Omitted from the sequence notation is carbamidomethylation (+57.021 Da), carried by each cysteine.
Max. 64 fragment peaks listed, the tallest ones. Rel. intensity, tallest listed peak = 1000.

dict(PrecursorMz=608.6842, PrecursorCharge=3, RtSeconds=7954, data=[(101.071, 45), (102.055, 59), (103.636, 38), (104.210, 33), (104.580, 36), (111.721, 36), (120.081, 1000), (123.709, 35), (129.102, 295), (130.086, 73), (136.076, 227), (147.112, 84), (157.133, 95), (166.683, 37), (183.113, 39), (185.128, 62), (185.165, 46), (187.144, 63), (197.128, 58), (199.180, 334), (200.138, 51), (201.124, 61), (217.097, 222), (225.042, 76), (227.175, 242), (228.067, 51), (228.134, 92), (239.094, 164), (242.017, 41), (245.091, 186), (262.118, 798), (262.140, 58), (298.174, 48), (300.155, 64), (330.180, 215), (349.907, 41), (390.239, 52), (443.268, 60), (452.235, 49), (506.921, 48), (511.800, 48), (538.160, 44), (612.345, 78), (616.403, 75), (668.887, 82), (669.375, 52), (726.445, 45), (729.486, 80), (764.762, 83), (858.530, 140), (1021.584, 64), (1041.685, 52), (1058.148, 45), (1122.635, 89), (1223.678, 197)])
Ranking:
1. FNILLTTYEILLKDK | 90%
Modifications: none
Elemental formula: C87H142N18O24
Calculated monoisotopic mass: 1823.0444 Da
Matched intensity: 67%
Bonds covered: 11 of 14
Taxon: Mus musculus
Measured neutral mass: 1823.031 Da
Fragment assignments: 120.081 immonium F, 262.118 b2, 199.180 int(IL-CO), 129.102 y1-H2O, 227.175 int(IL), 136.076 immonium Y, 1223.678 y10, 245.091 b2-NH3, 858.530 y7, 228.134 int(NI), 1122.635 y9, 147.112 y1, 668.887 y11^2, 729.486 y6, 612.345 y10^2, 616.403 y5, 130.086 y1-NH3, 1021.584 y8, 102.055 immonium E, 262.140 y2, 390.239 y3, 200.138 int(NI-CO)

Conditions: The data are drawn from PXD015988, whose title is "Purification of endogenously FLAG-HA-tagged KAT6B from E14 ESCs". Species sampled: Mus musculus. Protease: trypsin. The peptide ions were fragmented by HCD; the mass spectrometer was Orbitrap Fusion Lumos.